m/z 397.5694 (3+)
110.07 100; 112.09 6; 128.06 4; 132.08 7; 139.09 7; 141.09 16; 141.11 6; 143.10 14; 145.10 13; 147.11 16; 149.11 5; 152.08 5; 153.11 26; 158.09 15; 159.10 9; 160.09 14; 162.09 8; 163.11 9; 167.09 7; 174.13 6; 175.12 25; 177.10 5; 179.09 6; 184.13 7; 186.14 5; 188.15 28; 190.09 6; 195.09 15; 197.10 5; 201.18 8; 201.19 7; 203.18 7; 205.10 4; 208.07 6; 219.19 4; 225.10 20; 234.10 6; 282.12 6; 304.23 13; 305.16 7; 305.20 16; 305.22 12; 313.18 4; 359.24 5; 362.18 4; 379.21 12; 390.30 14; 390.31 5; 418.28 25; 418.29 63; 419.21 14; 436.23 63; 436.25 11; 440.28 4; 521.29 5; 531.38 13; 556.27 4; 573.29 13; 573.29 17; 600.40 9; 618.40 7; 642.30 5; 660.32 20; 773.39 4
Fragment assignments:
* 110.07 = H immonium
* 418.29 = b1
* 436.23 = y4
* 175.12 = y1
* 660.32 = y6
* 225.10 = SH internal
* 158.09 = y1-NH3
* 195.09 = HG internal
* 419.21 = y4-NH3
* 390.30 = a1
* 573.29 = y5
* 531.38 = b2
* 379.21 = y3
* 600.40 = b3-H2O
* 618.40 = b3
* 305.16 = y2-NH3
* 167.09 = HG-CO internal
* 112.09 = R-NH3 immonium
* 282.12 = SHG internal
* 197.10 = SH-CO internal
* 642.30 = y6-H2O
* 362.18 = y3-NH3
Proposed peptides:
1. (+304.21)-ILSHGGFR | 0.99
PTMs: an iTRAQ 8-plex tag on the N-terminus
Molecular formula: C47[13C]7H87N16[15N]O13
Calculated monoisotopic mass: 1189.6874 Da
Error: -0.9 ppm
Matched intensity: 53%
Protein match: Interleukin enhancer-binding factor 2 (Ilf2, Q9CXY6)
Observed mass: 1189.686 Da

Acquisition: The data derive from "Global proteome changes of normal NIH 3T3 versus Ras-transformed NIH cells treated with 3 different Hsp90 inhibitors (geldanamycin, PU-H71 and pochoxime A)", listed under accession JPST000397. The sample under study is from Mus musculus. Sample conditions: material: cultured fibroblast cells; time: 24 h treatment; medium: DMEM with 10% fetal bovine serum; mixed in run: normal NIH-3T3 and Ras-transformed NIH-3T3 cells treated with vehicle (DMSO), geldanamycin, PU-H71 or pochoxime A. Protein digestion was performed with trypsin. The instrument in this experiment was TripleTOF 5600.